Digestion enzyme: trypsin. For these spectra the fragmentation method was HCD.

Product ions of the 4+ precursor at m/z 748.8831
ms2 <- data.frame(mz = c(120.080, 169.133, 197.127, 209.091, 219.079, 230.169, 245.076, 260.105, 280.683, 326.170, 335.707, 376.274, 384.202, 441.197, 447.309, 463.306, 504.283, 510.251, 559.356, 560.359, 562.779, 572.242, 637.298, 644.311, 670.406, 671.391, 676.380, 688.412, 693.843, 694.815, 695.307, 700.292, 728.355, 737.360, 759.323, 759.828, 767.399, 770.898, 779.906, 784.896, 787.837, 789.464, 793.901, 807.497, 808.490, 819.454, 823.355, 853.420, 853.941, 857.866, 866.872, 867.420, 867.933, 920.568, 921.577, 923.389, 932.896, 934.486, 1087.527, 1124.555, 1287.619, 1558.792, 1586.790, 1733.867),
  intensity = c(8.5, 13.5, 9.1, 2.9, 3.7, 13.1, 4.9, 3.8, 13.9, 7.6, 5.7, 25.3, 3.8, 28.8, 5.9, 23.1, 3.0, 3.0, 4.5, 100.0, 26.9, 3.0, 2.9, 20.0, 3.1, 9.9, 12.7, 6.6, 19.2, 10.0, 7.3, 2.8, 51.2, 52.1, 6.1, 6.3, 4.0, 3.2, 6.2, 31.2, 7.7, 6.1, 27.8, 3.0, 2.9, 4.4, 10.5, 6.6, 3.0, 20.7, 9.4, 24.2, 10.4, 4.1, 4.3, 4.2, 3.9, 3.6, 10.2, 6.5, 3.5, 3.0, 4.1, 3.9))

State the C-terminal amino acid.
Lysine (K)

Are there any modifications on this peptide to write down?
Yes. What should be reported: a TMT 6/10/11-plex tag on the N-terminus and a TMT 6/10/11-plex tag on K21.

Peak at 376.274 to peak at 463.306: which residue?
A residue mass of 87.032, that of serine (S), matches the observed gap of 87.032.

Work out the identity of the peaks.
ion	m/z
y(1)	376.27
y(2)	463.31
y(3)	560.36
y(3)++	280.68
y(4)	688.41
y(5)	819.45
y(6)	934.49
b(4)	767.40
b(4)++	384.20
b(7)	1124.56
b(7)++	562.78
b(8)	1287.62
b(8)++	644.31
b(9)++	693.84
b(10)++	737.36
b(11)	1586.79
b(11)++	793.90
b(12)	1733.87
b(16)++	1087.53
y(4)-H2O	670.41
y(4)-NH3	671.39
y(4)-H2O++	335.71
b(10)-H2O++	728.36
b(11)-H2O++	784.90
a(11)	1558.79
int(PV-CO)	169.13
int(PV)	197.13
int(ED)	245.08
int(MQ)	260.11
int(PVE)	326.17
int(PVED)	441.20
int(PVEDMQ)	700.29
imm. F	120.08
intact tag	230.17

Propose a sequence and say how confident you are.
* [+229.1629]-HREDIEDYVSLFPVEDMQPSK[+229.1629] | near certain

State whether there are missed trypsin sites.
Uncut after R2; total 1.